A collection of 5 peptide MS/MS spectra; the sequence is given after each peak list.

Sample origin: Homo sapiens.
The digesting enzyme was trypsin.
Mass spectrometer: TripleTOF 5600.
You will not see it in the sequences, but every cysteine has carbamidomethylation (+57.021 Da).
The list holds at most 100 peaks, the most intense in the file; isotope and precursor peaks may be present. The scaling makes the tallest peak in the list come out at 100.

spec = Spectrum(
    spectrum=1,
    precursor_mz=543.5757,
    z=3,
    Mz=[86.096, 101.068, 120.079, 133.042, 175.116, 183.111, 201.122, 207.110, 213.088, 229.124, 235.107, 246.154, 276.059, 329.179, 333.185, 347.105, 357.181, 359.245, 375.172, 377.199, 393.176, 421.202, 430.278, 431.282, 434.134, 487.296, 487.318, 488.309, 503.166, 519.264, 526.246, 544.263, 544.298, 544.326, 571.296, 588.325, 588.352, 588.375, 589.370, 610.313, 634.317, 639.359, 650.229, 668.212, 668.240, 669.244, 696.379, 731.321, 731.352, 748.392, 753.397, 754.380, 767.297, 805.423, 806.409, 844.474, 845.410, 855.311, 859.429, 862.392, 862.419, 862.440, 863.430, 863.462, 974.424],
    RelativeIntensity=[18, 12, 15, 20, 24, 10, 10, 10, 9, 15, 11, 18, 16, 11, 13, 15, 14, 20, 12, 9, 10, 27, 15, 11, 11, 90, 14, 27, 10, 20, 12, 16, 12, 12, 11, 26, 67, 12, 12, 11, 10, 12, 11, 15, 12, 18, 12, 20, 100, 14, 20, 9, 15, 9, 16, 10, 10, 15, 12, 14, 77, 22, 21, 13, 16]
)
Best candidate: FSSACDVGGCTGALAR (confidence 0.99)
Calculated monoisotopic mass: 1627.7083 Da; Mass error: -1.8 ppm
Explained peaks: 86.10 Imm-L/I | 120.08 Imm-F | 133.04 Imm-C(cam) | 175.12 y(1) | 207.11 a(2) | 235.11 b(2) | 246.15 y(2) | 359.25 y(3) | 375.17 b(4)-H2O | 393.18 b(4) | 430.28 y(4) | 434.13 SACD internal | 487.30 y(5) | 588.35 y(6) | 650.23 b(6)-H2O | 668.24 b(6) | 731.35 y(7)-NH3 | 748.39 y(7) | 767.30 b(7) | 845.41 y(9)-NH3 | 862.42 y(9) | 863.43 y(9) M+1

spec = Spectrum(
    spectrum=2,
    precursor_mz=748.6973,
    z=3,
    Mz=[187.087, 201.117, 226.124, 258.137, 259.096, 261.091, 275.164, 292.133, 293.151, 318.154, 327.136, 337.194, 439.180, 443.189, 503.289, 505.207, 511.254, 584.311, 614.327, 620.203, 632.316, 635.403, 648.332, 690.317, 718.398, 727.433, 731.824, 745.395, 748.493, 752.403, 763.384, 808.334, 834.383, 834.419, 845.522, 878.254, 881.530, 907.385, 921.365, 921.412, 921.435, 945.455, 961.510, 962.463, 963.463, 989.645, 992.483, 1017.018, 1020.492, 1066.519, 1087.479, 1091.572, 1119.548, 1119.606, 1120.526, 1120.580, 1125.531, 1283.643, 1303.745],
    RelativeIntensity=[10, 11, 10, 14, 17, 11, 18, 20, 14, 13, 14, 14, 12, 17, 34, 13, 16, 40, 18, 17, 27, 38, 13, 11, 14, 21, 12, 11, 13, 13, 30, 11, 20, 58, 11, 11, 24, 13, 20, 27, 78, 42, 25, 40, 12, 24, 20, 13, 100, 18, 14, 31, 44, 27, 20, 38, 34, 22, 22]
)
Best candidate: IMDRFEEVVYQAMEEVQK (confidence 0.90)
Calculated monoisotopic mass: 2243.0602 Da; Mass error: +4.4 ppm
Explained peaks: 503.29 y(4) | 614.33 y(5)-H2O | 632.32 y(5) | 834.42 y(7) | 921.41 b(7) | 945.46 y(8)-NH3 | 962.46 y(8) | 963.46 y(8) M+1 | 1020.49 b(8) | 1119.55 b(9) | 1125.53 y(9)

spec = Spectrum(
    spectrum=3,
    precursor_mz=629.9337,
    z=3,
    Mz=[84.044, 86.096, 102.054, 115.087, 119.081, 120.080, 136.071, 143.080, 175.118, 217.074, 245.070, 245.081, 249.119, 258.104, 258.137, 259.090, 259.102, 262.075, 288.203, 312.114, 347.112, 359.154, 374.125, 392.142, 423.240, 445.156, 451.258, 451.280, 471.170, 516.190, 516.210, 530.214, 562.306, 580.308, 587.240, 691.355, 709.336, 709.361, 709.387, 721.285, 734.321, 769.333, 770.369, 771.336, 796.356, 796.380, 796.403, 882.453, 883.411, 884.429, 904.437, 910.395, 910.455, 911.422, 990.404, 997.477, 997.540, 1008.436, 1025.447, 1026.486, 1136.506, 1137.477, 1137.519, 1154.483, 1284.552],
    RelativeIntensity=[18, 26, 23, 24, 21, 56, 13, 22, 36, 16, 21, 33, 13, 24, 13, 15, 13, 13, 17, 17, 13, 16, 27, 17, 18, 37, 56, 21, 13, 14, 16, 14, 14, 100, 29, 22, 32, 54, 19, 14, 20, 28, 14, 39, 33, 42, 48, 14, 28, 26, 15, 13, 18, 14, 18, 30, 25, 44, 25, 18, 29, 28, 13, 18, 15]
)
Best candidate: AADEEAFEDNSEEYIR (confidence 0.99)
Calculated monoisotopic mass: 1886.7806 Da; Mass error: -0.7 ppm
Explained peaks: 84.04 Imm-E-H2O | 86.10 Imm-L/I | 102.05 Imm-E | 115.09 a(2) | 120.08 Imm-F | 143.08 b(2) | 175.12 y(1) | 258.10 b(3) | 259.09 EE internal | 288.20 y(2) | 392.14 FED internal | 445.16 ADEE internal | 451.26 y(3) | 516.19 b(5) | 562.31 y(4)-H2O | 580.31 y(4) | 587.24 b(6) | 709.36 y(5) | 796.38 y(6) | 1008.44 y(8)-NH3 | 1025.45 y(8) | 1136.51 y(9)-H2O | 1137.48 y(9)-NH3 | 1137.52 y(9)-H2O M+1 | 1154.48 y(9) | 1284.55 y(10)-NH3

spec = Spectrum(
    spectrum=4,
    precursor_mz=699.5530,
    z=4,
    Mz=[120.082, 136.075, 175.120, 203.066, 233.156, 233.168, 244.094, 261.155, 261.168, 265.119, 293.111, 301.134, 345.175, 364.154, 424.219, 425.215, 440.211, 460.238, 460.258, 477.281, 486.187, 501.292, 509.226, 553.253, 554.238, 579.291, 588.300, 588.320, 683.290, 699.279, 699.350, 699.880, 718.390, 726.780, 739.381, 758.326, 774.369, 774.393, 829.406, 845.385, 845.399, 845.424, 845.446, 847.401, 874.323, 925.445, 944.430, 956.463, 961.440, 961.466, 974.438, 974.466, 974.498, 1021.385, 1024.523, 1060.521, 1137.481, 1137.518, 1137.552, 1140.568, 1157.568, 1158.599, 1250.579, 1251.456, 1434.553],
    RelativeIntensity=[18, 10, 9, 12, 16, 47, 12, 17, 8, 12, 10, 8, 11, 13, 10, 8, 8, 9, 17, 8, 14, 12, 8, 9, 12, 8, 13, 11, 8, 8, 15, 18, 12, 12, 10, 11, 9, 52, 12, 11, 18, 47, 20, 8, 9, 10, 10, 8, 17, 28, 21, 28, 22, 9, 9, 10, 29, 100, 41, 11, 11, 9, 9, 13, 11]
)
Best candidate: DSGQWHYFDDNSVSPVNENQIESK (confidence 0.90)
Calculated monoisotopic mass: 2794.2107 Da; Mass error: -9.9 ppm
Explained peaks: 120.08 Imm-F | 136.08 Imm-Y | 203.07 b(2) | 345.18 y(3)-H2O | 424.22 y(7)²⁺ | 440.21 PVNE internal | 509.23 GQWH internal | 579.29 y(10)²⁺ | 726.78 b(12)²⁺ | 829.41 y(7)-H2O | 847.40 y(7) | 944.43 y(8)-NH3 | 961.44 y(17)²⁺ | 961.47 y(8) | 1060.52 y(9) | 1140.57 y(10)-NH3 | 1157.57 y(10) | 1251.46 b(10) | 1434.55 b(12)-H2O

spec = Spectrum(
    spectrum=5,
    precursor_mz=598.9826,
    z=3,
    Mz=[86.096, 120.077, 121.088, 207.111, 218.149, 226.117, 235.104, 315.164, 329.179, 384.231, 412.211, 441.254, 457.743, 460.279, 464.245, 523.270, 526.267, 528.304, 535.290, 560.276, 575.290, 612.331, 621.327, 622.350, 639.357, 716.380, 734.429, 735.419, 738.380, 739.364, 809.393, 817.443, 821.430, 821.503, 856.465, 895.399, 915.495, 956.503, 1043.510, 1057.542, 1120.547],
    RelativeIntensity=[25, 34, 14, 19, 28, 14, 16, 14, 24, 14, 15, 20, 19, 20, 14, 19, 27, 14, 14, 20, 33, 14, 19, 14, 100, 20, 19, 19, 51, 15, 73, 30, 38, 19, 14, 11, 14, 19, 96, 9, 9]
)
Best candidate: SPAGVNLLSFAYDLEAK (confidence 0.90)
Calculated monoisotopic mass: 1793.9200 Da; Mass error: +3.3 ppm
Explained peaks: 86.10 Imm-L/I | 218.15 y(2) | 329.18 y(3)-H2O | 460.28 y(4) | 526.27 b(6) | 621.33 b(7)-H2O | 639.36 b(7) | 734.43 b(8)-H2O | 735.42 b(8)-NH3 | 738.38 y(6) | 809.39 y(7) | 1043.51 y(9)